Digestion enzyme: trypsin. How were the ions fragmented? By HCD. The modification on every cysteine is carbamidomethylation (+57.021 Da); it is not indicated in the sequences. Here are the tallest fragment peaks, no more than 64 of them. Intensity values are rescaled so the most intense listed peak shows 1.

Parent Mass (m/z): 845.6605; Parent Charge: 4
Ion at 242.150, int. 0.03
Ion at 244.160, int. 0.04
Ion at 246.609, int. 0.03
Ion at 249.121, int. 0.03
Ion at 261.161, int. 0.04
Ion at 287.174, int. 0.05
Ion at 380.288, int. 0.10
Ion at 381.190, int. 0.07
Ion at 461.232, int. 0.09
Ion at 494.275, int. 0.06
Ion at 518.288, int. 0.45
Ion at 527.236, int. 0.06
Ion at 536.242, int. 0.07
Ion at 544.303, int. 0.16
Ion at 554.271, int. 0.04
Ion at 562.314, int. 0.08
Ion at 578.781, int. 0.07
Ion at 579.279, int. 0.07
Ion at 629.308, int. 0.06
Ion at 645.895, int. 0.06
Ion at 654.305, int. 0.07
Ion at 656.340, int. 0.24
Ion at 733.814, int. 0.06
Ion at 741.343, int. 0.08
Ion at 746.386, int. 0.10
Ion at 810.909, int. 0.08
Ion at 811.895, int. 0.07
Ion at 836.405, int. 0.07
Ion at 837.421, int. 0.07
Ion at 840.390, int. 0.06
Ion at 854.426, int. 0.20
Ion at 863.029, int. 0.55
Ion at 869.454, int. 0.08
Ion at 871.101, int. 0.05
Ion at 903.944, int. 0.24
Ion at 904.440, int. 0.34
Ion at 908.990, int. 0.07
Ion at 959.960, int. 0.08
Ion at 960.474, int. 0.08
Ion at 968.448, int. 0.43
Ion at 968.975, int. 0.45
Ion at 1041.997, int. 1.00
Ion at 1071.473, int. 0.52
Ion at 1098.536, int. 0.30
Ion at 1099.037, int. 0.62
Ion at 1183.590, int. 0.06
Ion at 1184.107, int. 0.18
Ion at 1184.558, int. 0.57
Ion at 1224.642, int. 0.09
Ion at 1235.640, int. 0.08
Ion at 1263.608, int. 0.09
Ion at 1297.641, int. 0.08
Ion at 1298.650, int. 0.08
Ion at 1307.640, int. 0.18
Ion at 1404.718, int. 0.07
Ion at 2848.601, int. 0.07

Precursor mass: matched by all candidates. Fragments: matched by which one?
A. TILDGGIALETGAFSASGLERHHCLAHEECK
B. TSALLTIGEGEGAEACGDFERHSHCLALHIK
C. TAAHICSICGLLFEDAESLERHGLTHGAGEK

TAAHICSICGLLFEDAESLERHGLTHGAGEK, candidate C. Looking at matched b and y ions, we get 0 for A, 0 for B and 20 for C.

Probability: 99%
Peak assignments: {"461.232": "y5", "869.454": "y9", "1404.718": "y13", "746.386": "y14(2+)", "810.909": "y15(2+)", "903.944": "y17(2+)", "968.448": "y18(2+)", "1041.997": "y19(2+)", "1098.536": "y20(2+)", "1183.590": "y22(2+)", "1263.608": "y23(2+)", "381.190": "b4", "494.275": "b5", "654.305": "b6", "741.343": "b7", "854.426": "b8", "1071.473": "b10", "536.242": "b10(2+)", "1184.558": "b11", "1297.641": "b12", "837.421": "y16-H2O(2+)", "959.960": "y18-NH3(2+)", "836.405": "b8-H2O", "527.236": "b10-H2O(2+)", "261.161": "internal LF", "904.440": "y17(2+) M+1", "1099.037": "y20(2+) M+1", "1298.650": "b12 M+1"}